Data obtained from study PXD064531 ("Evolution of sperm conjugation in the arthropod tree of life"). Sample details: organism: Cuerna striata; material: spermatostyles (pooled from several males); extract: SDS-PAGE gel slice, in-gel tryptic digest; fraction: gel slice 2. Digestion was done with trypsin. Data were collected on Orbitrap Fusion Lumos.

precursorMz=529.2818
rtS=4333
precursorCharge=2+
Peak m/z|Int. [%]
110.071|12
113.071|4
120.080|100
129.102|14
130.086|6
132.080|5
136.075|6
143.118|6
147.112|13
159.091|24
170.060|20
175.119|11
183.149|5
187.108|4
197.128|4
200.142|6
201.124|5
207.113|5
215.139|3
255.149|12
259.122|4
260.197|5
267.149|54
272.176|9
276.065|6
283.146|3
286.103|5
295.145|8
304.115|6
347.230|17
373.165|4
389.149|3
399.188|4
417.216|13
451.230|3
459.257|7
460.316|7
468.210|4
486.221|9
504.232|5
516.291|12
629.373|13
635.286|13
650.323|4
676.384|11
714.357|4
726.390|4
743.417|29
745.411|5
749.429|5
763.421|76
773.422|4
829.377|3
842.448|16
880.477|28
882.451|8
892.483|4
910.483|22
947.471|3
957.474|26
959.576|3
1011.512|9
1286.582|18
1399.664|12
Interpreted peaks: 147.112 y1, 260.197 y2, 347.230 y3, 460.316 y4, 676.384 y6, 763.421 y7, 910.483 y8, 295.145 b2, 129.102 y1-H2O, 130.086 y1-NH3, 745.411 y7-H2O, 892.483 y8-H2O, 267.149 a2, 201.124 internal IS, 286.103 internal SSE-H2O, 304.115 internal SSE, 120.080 immonium F
Leading candidate: FFSSEISIK
Certainty: 99%
Lower-ranked matches: -
Theoretical neutral mass: 1056.5492 Da | Mass error: -0.1 ppm | Bond coverage: 7 of 8 | From protein: Serine/threonine-protein phosphatase (g.16294, A0A1B6GZS5) | Location: 485-493
Likely also present: WLC[Carbamidomethyl]DMHNLVNQR (3+), giving 175.119 y1, 516.291 y4, 629.373 y5, 743.417 y6, 880.477 y7, 1011.512 y8, 1286.582 y10, 1399.664 y11